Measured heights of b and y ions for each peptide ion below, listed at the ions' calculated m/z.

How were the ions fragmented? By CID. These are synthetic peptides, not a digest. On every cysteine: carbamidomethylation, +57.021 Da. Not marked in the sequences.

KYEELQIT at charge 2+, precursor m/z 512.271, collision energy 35
<pre>
233.150 <0.28> y2+
292.166 <0.01> b2+
332.171 <0.01> b5++
361.208 <0.16> y3+
396.200 <0.17> b6++
421.208 <0.08> b3+
452.742 <0.95> b7++
474.292 <0.09> y4+
550.251 <0.09> b4+
603.335 <0.06> y5+
663.335 <0.28> b5+
732.377 <0.01> y6+
791.393 <1.00> b6+
895.441 <0.01> y7+
904.477 <0.87> b7+
</pre>

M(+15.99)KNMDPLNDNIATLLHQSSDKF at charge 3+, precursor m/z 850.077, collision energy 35
<pre>
276.138 <0.04> b2+
292.140 <0.01> y5++
294.181 <0.04> y2+
356.169 <0.01> y6++
367.154 <0.01> b6++
390.181 <0.02> b3+
409.208 <0.02> y3+
424.698 <0.04> y7++
481.241 <0.04> y8++
496.240 <0.03> y4+
521.221 <0.04> b4+
538.231 <0.10> b9++
583.272 <0.14> y5+
588.306 <0.04> y10++
595.252 <0.07> b10++
623.825 <0.07> y11++
636.248 <0.43> b5+
651.794 <0.07> b11++
680.367 <0.05> y12++
687.313 <0.06> b12++
711.331 <0.15> y6+
733.301 <0.05> b6+
737.388 <1.00> y13++
794.379 <0.11> b14++
794.902 <0.11> y14++
850.921 <0.01> b15++
908.465 <0.05> y16++
919.450 <0.12> b16++
960.428 <0.04> b8+
961.474 <0.17> y8+
983.480 <0.10> b17++
1014.505 <0.29> y18++
1026.996 <0.03> b18++
1074.558 <0.07> y9+
1075.455 <0.11> b9+
1080.026 <0.28> y19++
1128.025 <0.38> b20++
1137.047 <0.20> y20++
1175.605 <0.11> y10+
1189.498 <0.04> b10+
1246.643 <0.13> y11+
1302.582 <0.03> b11+
1359.727 <0.01> y12+
1373.619 <0.01> b12+
1473.770 <0.08> y13+
1474.667 <0.04> b13+
1588.797 <0.01> y14+
1702.839 <0.01> y15+
1912.976 <0.01> y17+
1965.952 <0.01> b17+
</pre>

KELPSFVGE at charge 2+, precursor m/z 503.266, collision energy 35
<pre>
148.060 <0.05> y1+
205.082 <0.44> y2+
234.644 <0.01> b4++
258.145 <0.05> b2+
278.160 <0.01> b5++
304.150 <0.14> y3+
371.229 <0.88> b3+
401.229 <0.05> b7++
429.740 <0.11> b8++
451.219 <0.06> y4+
468.282 <0.06> b4+
538.251 <0.07> y5+
555.314 <0.07> b5+
635.304 <1.00> y6+
702.382 <0.37> b6+
748.388 <0.09> y7+
801.451 <0.92> b7+
858.472 <0.27> b8+
877.430 <0.01> y8+
</pre>

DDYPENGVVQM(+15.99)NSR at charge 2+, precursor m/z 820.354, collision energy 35
<pre>
231.061 <0.01> b2+
262.151 <0.01> y2+
376.194 <0.02> y3+
394.124 <0.01> b3+
425.216 <0.01> y7++
491.177 <0.01> b4+
510.748 <0.01> y9++
523.229 <0.07> y4+
575.269 <0.01> y10++
620.220 <0.02> b5+
623.796 <1.00> y11++
651.288 <0.24> y5+
705.328 <0.23> y12++
734.263 <0.03> b6+
750.356 <0.27> y6+
762.841 <0.01> y13++
791.284 <0.02> b7+
849.425 <0.03> y7+
890.353 <0.08> b8+
906.446 <0.11> y8+
989.421 <0.09> b9+
1020.489 <0.07> y9+
1117.480 <0.03> b10+
1149.532 <0.02> y10+
1246.584 <0.08> y11+
1264.515 <0.02> b11+
1378.558 <0.01> b12+
1409.648 <0.01> y12+
1465.590 <0.01> b13+
</pre>

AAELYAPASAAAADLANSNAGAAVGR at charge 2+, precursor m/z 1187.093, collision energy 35
<pre>
331.209 <0.02> y3+
385.208 <0.01> b4+
402.246 <0.04> y4+
473.283 <0.06> y5+
530.305 <0.14> y6+
548.271 <0.09> b5+
601.342 <0.14> y7+
608.307 <0.02> y13++
619.309 <0.18> b6+
679.345 <0.04> y15++
714.863 <0.02> y16++
715.385 <0.11> y8+
716.361 <0.03> b7+
750.382 <0.04> y17++
787.398 <0.05> b8+
802.417 <0.20> y9+
829.416 <0.02> y19++
874.430 <0.06> b9+
877.943 <0.16> y20++
913.461 <0.10> y21++
916.460 <0.40> y10+
945.468 <0.11> b10+
987.497 <0.41> y11+
994.993 <0.12> y22++
1016.505 <0.14> b11+
1051.535 <0.07> y23++
1087.542 <0.15> b12+
1100.581 <0.24> y12+
1116.056 <0.12> y24++
1151.575 <0.18> y25++
1158.579 <0.34> b13+
1215.608 <0.39> y13+
1273.606 <0.16> b14+
1286.645 <0.30> y14+
1357.682 <0.50> y15+
1386.690 <0.13> b15+
1428.719 <0.34> y16+
1457.727 <0.15> b16+
1499.756 <0.13> y17+
1571.770 <0.07> b17+
1586.788 <0.17> y18+
1657.825 <0.04> y19+
1658.802 <0.03> b18+
1754.878 <1.00> y20+
1772.845 <0.04> b19+
1825.915 <0.23> y21+
1843.882 <0.03> b20+
1900.904 <0.03> b21+
1971.941 <0.07> b22+
1988.978 <0.05> y22+
</pre>

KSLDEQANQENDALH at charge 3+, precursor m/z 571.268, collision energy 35
<pre>
216.134 <0.02> b2+
228.116 <0.01> y4++
269.161 <0.09> y2+
285.138 <0.05> y5++
287.148 <0.01> b5++
329.218 <0.07> b3+
340.198 <0.20> y3+
349.659 <0.03> y6++
351.177 <0.09> b6++
386.695 <0.16> b7++
413.688 <0.36> y7++
443.717 <0.27> b8++
444.245 <0.39> b4+
455.225 <0.25> y4+
470.710 <0.31> y8++
506.228 <0.18> y9++
507.746 <1.00> b9++
569.268 <0.01> y5+
570.257 <0.01> y10++
573.288 <0.01> b5+
629.289 <0.11> b11++
634.779 <0.05> y11++
686.802 <0.09> b12++
692.292 <0.07> y12++
698.310 <0.96> y6+
701.346 <0.45> b6+
722.321 <0.04> b13++
748.834 <0.03> y13++
772.384 <0.63> b7+
778.863 <0.04> b14++
792.350 <0.07> y14++
826.369 <0.29> y7+
886.427 <0.28> b8+
940.412 <0.12> y8+
1011.449 <0.02> y9+
1014.485 <0.06> b9+
1139.508 <0.01> y10+
1143.528 <0.01> b10+
</pre>

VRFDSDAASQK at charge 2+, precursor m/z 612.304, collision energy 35
<pre>
256.177 <0.04> b2+
275.171 <0.04> y2+
310.156 <0.03> y6++
360.669 <0.01> b6++
362.203 <0.15> y3+
396.188 <0.04> b7++
403.245 <0.01> b3+
431.706 <0.04> b8++
433.241 <0.05> y4+
475.222 <0.05> b9++
504.278 <0.62> y5+
518.272 <0.41> b4+
539.252 <0.01> b10++
562.770 <0.03> y10++
605.304 <0.02> b5+
619.305 <0.01> y6+
706.337 <0.28> y7+
720.331 <1.00> b6+
791.368 <0.26> b7+
821.364 <0.04> y8+
862.405 <0.48> b8+
949.437 <0.27> b9+
968.432 <0.15> y9+
1077.496 <0.33> b10+
1124.533 <0.01> y10+
</pre>